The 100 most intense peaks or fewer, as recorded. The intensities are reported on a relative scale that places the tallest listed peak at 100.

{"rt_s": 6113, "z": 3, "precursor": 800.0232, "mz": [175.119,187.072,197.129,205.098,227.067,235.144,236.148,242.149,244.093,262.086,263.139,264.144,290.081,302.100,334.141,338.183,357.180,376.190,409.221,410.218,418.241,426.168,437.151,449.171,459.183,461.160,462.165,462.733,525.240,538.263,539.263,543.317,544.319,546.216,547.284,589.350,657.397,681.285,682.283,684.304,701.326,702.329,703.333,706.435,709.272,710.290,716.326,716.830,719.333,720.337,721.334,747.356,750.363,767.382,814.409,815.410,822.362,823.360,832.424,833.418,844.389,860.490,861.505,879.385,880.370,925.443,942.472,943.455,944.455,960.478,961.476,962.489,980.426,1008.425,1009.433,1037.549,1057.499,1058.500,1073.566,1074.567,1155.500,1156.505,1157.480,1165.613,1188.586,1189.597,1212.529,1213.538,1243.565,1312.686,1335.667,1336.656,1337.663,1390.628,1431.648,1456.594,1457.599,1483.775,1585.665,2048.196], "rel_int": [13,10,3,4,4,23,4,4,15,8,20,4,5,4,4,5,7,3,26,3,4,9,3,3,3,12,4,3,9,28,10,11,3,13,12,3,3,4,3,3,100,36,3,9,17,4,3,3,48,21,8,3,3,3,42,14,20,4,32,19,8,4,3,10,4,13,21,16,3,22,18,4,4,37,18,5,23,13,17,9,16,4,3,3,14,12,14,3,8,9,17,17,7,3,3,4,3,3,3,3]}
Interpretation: TC(cam)FHYLGEFGEDQIYEAYR
Chance of being right: 0.99
Lower-ranked matches: none found
Calculated monoisotopic mass: 2397.0372 Da | Share of listed intensity explained: 54% | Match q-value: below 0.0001 | Protein: Marginal zone B- and B1-cell-specific protein (Mzb1, Q9D8I1) | Protein positions: 141-159 | Neutral mass: 2397.048 Da | Order not fixed by the main ion series: T1-C2, F3-H4
What each peak is: y1 at 175.119; int(GE) at 187.072; int(FG) at 205.098; int(QI) at 242.149; int(DQ) at 244.093; b2 at 262.086; int(GED) at 302.100; int(GEF) at 334.141; y2 at 338.183; int(DQI) at 357.180; y3 at 409.221; int(FGED) at 449.171; y7-H2O^2 at 462.733; y4 at 538.263; y4 13C at 539.263; b4 at 546.216; a5 at 681.285; a5 13C at 682.283; y5-NH3 at 684.304; y5 at 701.326; y5 13C at 702.329; y5 13C2 at 703.333; b5 at 709.272; y6 at 814.409; y6 13C at 815.410; b6 at 822.362; b6 13C at 823.360; b7 at 879.385; y7-NH3 at 925.443; y7 at 942.472; a8 at 980.426; b8 at 1008.425; b8 13C at 1009.433; y8 at 1057.499; y8 13C at 1058.500; b9 at 1155.500; b9 13C at 1156.505; b10 at 1212.529; b10 13C at 1213.538; y10 at 1243.565; y11 at 1390.628; b12 at 1456.594; b12 13C at 1457.599

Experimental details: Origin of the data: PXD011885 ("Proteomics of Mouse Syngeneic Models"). The sample comes from Mus musculus. Recorded for this sample: strain: A20; tumor type: B cell lymphoma; extract: membrane-enriched fraction. Enzyme: trypsin. Spectra were acquired by HCD fragmentation; the instrument was Q Exactive.